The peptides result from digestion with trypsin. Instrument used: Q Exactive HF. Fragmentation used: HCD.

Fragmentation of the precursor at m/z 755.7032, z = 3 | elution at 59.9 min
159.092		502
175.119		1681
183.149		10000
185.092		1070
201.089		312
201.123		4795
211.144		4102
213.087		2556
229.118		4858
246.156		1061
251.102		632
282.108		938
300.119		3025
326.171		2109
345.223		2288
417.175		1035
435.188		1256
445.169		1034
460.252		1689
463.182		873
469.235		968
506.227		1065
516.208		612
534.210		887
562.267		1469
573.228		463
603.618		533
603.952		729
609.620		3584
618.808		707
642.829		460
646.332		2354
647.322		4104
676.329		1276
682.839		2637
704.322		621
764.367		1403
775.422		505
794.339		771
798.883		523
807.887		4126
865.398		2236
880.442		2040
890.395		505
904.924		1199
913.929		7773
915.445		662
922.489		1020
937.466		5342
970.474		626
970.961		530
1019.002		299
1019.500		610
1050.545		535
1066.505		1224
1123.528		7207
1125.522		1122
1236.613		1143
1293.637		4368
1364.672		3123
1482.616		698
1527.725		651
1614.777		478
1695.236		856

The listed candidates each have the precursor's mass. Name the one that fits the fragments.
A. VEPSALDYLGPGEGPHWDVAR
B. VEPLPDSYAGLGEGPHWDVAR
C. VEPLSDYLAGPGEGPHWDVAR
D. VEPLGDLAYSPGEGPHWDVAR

VEPLPDSYAGLGEGPHWDVAR, option B. How many b and y ions does each candidate match? 15 for A, 27 for B, 16 for C and 16 for D.

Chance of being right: 99%
Peak identities: int(PL-CO) = 183.15, y17++ = 913.93, y10 = 1123.53, y8 = 937.47, b2 = 229.12, a2 = 201.12, y12 = 1293.64, y15++ = 807.89, y12++ = 647.32, int(PL) = 211.14, y13 = 1364.67, int(PDS) = 300.12, y13++ = 682.84, int(PD) = 213.09, y5 = 646.33, y3 = 345.22, y16++ = 865.40, b3 = 326.17, y7 = 880.44, y4 = 460.25, y1 = 175.12, y10++ = 562.27, y14++ = 764.37, y9 = 1066.51, y17-H2O++ = 904.92, y11 = 1236.61, int(PD-CO) = 185.09, y2 = 246.16, y8++ = 469.24, int(PDS-H2O) = 282.11, int(PDSY) = 463.18, y11++ = 618.81, y14 = 1527.73, int(SY) = 251.10, y18++ = 970.47, y19++ iso1 = 1019.50, y15-H2O++ = 798.88, imm(W) = 159.09, y15 = 1614.78, y19++ = 1019.00